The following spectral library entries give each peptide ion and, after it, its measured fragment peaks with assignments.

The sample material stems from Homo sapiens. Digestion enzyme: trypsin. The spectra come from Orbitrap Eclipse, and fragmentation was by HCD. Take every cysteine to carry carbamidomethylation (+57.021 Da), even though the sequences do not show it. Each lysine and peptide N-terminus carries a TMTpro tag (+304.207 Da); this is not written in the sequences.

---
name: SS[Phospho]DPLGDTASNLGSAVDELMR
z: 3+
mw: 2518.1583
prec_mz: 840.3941
MZ: [120.080, 145.097, 147.076, 158.092, 173.091, 175.118, 181.611, 181.617, 183.149, 198.087, 199.071, 200.139, 202.082, 217.081, 218.113, 228.134, 230.169, 238.082, 242.113, 245.076, 256.092, 270.108, 274.103, 289.132, 299.134, 305.214, 306.159, 314.174, 315.165, 323.224, 327.129, 328.171, 337.177, 358.160, 370.716, 379.722, 383.192, 384.714, 386.165, 392.246, 393.719, 402.216, 413.224, 419.242, 422.229, 428.709, 433.273, 442.707, 451.319, 461.267, 470.738, 471.217, 512.256, 521.262, 530.269, 548.285, 558.284, 570.250, 576.294, 579.255, 594.304, 605.768, 655.336, 663.311, 673.346, 674.270, 730.476, 758.435, 762.379, 768.419, 771.323, 776.408, 786.430, 825.440, 833.416, 843.451, 848.105, 856.412, 884.406, 920.447, 940.467, 941.428, 958.476, 959.466, 960.456, 961.447, 977.468, 1056.453, 1090.552, 1139.490, 1187.572, 1188.570, 1204.594, 1205.596, 1274.606, 1291.626, 1292.628, 1346.639, 1362.663, 1363.666]
intensity: [55, 53, 57, 57, 55, 261, 36, 141, 84, 52, 88, 68, 92, 96, 46, 54, 43, 51, 65, 73, 232, 47, 132, 85, 43, 92, 99, 40, 54, 53, 42, 112, 188, 50, 37, 55, 104, 67, 295, 83, 53, 35, 39, 164, 74, 48, 38, 41, 101, 128, 51, 40, 44, 88, 87, 457, 304, 79, 702, 136, 69, 37, 74, 205, 145, 709, 35, 56, 200, 93, 91, 85, 228, 49, 193, 73, 78, 69, 321, 230, 53, 67, 89, 89, 53, 40, 999, 119, 208, 42, 34, 47, 113, 144, 85, 211, 243, 35, 45, 53]
ann: [null, "TA-CO internal", null, "y1-NH3", "TA internal", "y1", null, null, null, null, "DT-H2O internal", "NL-CO internal", "SN internal", "DT internal", null, "NL internal", null, null, null, "DE internal", "GDT-H2O internal", null, "GDT internal", "y2-NH3", null, "intact tag", "y2", null, "SNL internal", null, null, null, null, "DEL internal", null, null, "DPLG internal", null, null, "b1", null, "y3-NH3", null, "y3", null, null, null, null, null, "b2-H3PO4", null, null, null, null, "y4-H2O", "y4", null, null, "b3-H3PO4", null, null, null, null, "y5", "b4-H3PO4", "b3", null, null, "y6", null, "b4", null, "b5-H3PO4", null, "y7", "b6-H3PO4", null, "a5", "b5", "y8", null, "b6", "b7-H3PO4", "y9-H2O", null, null, "y9", "b7", "y10", "b8-H2O", "y11-NH3", "y11-NH3 M+1", "y11", "y11 M+1", "y12-NH3", "y12", "y12 M+1", null, "y13", "y13 M+1"]
Posterior probability: 0.98

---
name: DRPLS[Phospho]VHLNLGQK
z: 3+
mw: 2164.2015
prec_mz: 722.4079
MZ: [110.071, 181.615, 228.133, 230.160, 230.169, 233.179, 305.213, 323.224, 379.745, 388.287, 420.241, 428.253, 451.319, 455.277, 463.790, 472.795, 477.788, 508.341, 532.320, 537.804, 541.325, 546.317, 555.322, 564.403, 576.341, 579.378, 581.308, 588.862, 595.306, 602.859, 607.409, 611.866, 620.392, 636.399, 645.884, 651.367, 659.881, 664.365, 668.886, 678.398, 683.745, 684.073, 689.748, 695.751, 702.425, 716.422, 725.427, 744.933, 749.483, 753.445, 758.484, 765.412, 780.478, 786.477, 808.962, 817.969, 824.502, 846.500, 855.500, 863.526, 873.506, 880.439, 882.013, 919.536, 926.572, 937.537, 944.583, 945.040, 947.048, 947.546, 948.047, 953.055, 953.552, 954.050, 956.056, 956.559, 962.556, 965.062, 965.564, 972.579, 976.610, 993.523, 1008.624, 1009.621, 1012.629, 1063.632, 1091.625, 1113.669, 1176.715, 1204.710, 1282.703, 1286.707, 1287.714, 1288.718, 1318.753, 1403.843, 1488.861, 1744.956, 1756.992, 1758.989]
intensity: [203, 225, 60, 47, 187, 89, 205, 118, 53, 138, 250, 227, 503, 46, 157, 46, 117, 157, 350, 120, 132, 628, 274, 185, 96, 87, 51, 110, 60, 271, 71, 91, 68, 428, 80, 72, 556, 89, 170, 49, 56, 246, 999, 377, 107, 121, 55, 123, 187, 60, 57, 47, 61, 48, 120, 122, 96, 46, 96, 230, 109, 164, 59, 74, 84, 46, 77, 83, 62, 114, 154, 56, 277, 358, 235, 456, 74, 89, 123, 49, 84, 63, 60, 286, 150, 49, 122, 59, 62, 53, 116, 71, 73, 115, 52, 69, 45, 52, 66, 58]
ann: ["imm(H)", null, "LN internal", null, null, null, "intact tag", null, null, null, "b1", "b5-H3PO4^2", "y1", null, null, null, "b6-H3PO4^2", null, null, null, null, "b7-H3PO4^2", null, null, "b2", "y2", null, null, "b7^2", "b8-H3PO4^2", null, null, null, "y3", null, null, "b9-H3PO4^2", null, null, null, null, null, "precursor-H3PO4^3", null, null, "b10-H3PO4^2", null, "b11-H3PO4^2", "y4", null, "a4", "b10^2", null, "b4", "b12-H3PO4^2", null, "y12-H3PO4^2", "y5-NH3", "b5-H3PO4", "y5", null, null, null, null, null, null, null, null, null, null, null, null, null, null, null, null, null, null, null, null, "y6", null, null, null, null, null, "b7-H3PO4", "y7", null, "b8-H3PO4", null, null, null, null, "b9-H3PO4", null, "b11-H3PO4", null, null, null]
Posterior probability: 0.99

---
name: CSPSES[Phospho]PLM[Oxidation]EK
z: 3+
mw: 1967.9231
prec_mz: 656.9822
MZ: [139.086, 167.081, 181.616, 183.149, 185.091, 195.076, 211.143, 230.169, 231.097, 232.176, 233.180, 249.090, 250.118, 252.170, 262.644, 268.128, 276.642, 277.084, 278.113, 280.165, 295.676, 296.123, 305.214, 311.171, 330.187, 330.688, 332.203, 347.134, 355.689, 363.202, 364.202, 365.145, 374.234, 383.155, 388.286, 391.197, 434.202, 437.249, 437.272, 437.772, 451.319, 452.213, 458.710, 461.267, 462.197, 465.244, 467.716, 469.772, 484.234, 484.735, 489.226, 489.728, 493.239, 493.740, 498.232, 502.244, 502.746, 507.237, 507.738, 516.242, 516.744, 524.281, 527.799, 534.265, 552.276, 554.275, 558.786, 559.287, 562.351, 563.778, 564.280, 572.783, 573.285, 576.356, 580.361, 590.346, 597.320, 603.323, 608.356, 614.674, 624.675, 628.846, 636.373, 663.398, 708.365, 718.350, 727.396, 736.360, 776.481, 823.912, 826.417, 829.387, 837.407, 840.479, 841.481, 865.402, 874.535, 916.414, 934.423, 1145.558]
intensity: [39, 131, 224, 110, 54, 56, 55, 114, 39, 30, 61, 45, 355, 40, 35, 63, 35, 30, 69, 99, 37, 48, 140, 37, 30, 72, 141, 52, 36, 58, 101, 98, 68, 39, 99, 30, 40, 41, 32, 47, 632, 50, 59, 56, 51, 412, 50, 60, 50, 64, 52, 57, 126, 160, 39, 453, 472, 249, 325, 75, 84, 107, 30, 164, 999, 36, 57, 59, 161, 31, 43, 71, 95, 39, 582, 54, 74, 143, 42, 31, 50, 34, 41, 478, 116, 95, 374, 479, 172, 40, 30, 35, 37, 74, 78, 83, 32, 31, 265, 53]
ann: [null, null, null, null, null, null, null, null, null, null, null, null, null, null, null, null, null, null, null, null, null, null, "intact tag", null, null, null, "y3-CH4SO^2", null, "y3-NH3^2", null, "y3^2", null, null, null, null, null, null, "a1", null, null, "y1", null, null, null, null, "b1", null, null, null, null, null, null, null, null, null, null, null, null, null, null, null, "a2", null, "b2-H2O", "b2", null, null, null, "y2-H2O", null, null, null, null, null, "y2", null, null, null, null, null, null, null, null, "y3-CH4SO", "a4", "b4-H2O", "y3", "b4", "y4-CH4SO", null, null, null, "a5", "y4", "y4 M+1", "b5", null, null, "b6-H3PO4", null]
Posterior probability: 0.99